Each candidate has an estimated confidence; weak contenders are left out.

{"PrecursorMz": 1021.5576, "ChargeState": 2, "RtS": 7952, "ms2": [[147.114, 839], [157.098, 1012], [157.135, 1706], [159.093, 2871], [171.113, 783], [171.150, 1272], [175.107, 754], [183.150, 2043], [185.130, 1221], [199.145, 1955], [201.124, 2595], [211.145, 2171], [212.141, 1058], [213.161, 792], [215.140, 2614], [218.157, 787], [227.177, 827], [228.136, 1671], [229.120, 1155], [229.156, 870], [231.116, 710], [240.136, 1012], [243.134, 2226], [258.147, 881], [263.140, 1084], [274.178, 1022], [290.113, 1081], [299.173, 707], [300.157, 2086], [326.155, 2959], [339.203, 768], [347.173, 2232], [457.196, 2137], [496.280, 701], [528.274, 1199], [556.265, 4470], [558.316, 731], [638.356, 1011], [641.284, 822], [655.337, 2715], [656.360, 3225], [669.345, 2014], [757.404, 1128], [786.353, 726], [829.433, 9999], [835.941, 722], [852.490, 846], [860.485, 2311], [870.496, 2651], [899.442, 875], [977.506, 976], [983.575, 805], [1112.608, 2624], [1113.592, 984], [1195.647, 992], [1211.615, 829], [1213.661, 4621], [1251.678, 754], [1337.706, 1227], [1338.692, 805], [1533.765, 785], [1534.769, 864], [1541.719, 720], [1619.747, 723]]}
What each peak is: 175.107: y2 | 274.178: y3 | 829.433: y8 | 258.147: b2 | 656.360: b6 | 757.404: b7 | 870.496: b8 | 983.575: b9 | 1112.608: b10 | 1213.661: b11 | 157.098: y2-18 | 240.136: b2-18 | 339.203: b3-18 | 638.356: b6-18 | 852.490: b8-18 | 1195.647: b11-18 | 300.157: internal VEA | 326.155: internal PPM | 457.196: internal PPMM | 556.265: internal PPMMV
Peptide call: EKVEAVTIIETPPMMVVGV
Estimated confidence: 99%
Modified residues: none; Calculated mass: 2041.0839 Da; Error: +8.2 ppm; Share of listed intensity explained: 44%; Backbone bonds with an ion: 9 of 18; Order not fixed by the main ion series: E1-K2, V3-V6, P12-V16, G18-V19

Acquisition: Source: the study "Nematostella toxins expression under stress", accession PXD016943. Origin (species): Nematostella vectensis. Conditions of this sample: material: whole polyps (3 females pooled); strain: North Carolina population; treatment: control (20 °C, normal conditions). Digested with trypsin. How were the spectra acquired? On Q Exactive, using HCD.